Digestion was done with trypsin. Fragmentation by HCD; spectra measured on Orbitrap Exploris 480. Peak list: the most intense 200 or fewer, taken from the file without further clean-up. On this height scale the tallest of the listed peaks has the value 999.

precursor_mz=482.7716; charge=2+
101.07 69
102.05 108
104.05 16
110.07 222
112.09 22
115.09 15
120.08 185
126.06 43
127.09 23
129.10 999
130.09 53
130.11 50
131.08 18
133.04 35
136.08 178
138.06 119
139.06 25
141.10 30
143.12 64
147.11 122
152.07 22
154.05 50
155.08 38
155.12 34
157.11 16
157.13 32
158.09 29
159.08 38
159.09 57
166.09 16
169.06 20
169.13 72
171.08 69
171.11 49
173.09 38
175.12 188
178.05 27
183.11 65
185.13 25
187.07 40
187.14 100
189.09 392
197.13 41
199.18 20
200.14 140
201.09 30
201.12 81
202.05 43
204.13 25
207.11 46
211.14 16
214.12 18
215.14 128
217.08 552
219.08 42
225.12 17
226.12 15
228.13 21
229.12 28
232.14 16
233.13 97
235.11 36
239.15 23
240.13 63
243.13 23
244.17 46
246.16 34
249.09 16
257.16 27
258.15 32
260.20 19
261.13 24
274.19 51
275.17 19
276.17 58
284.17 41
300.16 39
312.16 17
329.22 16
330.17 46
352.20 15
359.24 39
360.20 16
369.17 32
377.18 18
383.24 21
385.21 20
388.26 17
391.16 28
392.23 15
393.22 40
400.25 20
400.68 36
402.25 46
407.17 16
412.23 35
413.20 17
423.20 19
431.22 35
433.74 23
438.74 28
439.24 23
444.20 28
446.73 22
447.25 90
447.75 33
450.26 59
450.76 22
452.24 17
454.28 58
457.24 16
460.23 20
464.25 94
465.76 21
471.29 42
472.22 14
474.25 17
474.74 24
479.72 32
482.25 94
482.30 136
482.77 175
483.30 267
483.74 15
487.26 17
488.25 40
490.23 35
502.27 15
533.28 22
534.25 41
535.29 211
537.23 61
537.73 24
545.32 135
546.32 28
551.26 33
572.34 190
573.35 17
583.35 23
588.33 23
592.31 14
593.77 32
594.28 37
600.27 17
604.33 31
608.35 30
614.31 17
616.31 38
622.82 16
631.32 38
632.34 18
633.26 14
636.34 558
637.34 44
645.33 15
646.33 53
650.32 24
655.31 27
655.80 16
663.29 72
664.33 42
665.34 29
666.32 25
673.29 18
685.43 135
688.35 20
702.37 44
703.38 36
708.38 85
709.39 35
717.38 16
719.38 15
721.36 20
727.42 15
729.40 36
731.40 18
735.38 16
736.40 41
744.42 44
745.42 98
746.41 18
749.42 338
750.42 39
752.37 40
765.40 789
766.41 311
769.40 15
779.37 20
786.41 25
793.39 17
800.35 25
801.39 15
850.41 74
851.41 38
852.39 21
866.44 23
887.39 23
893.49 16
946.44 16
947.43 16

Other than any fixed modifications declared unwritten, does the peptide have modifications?
No modifications to list.

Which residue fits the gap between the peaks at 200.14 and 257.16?
The step is 57.02; glycine (G) has residue mass 57.02 and matches it.

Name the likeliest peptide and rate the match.
1. AKGYWIAR: very strong

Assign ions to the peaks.
765.40 (y6) | 766.41 (y6+i) | 175.12 (y1) | 136.08 (Y immonium) | 482.77 (parent²⁺) | 200.14 (b2) | 545.32 (y4) | 447.25 (y7²⁺) | 708.38 (y5) | 183.11 (b2-NH3) | 240.13 (b3-NH3) | 159.09 (W immonium) | 359.24 (y3) | 709.39 (y5+i) | 246.16 (y2) | 447.75 (y7²⁺+i) | 158.09 (y1-NH3) | 438.74 (y7-NH3²⁺) | 257.16 (b3) | 239.15 (b3-H2O) | 112.09 (R-NH3 immonium) | 407.17 (internal GYW) | 360.20 (b6²⁺) | 157.11 (y1-H2O) | 719.38 (b6)
Probable second peptide in the scan: SEITAAM(ox)VK/2 at m/z 483.25, with 147.11 (y1) | 217.08 (b2) | 330.17 (b3) | 393.22 (y3) | 464.25 (y4) | 535.29 (y5) | 636.34 (y6) | 749.42 (y7)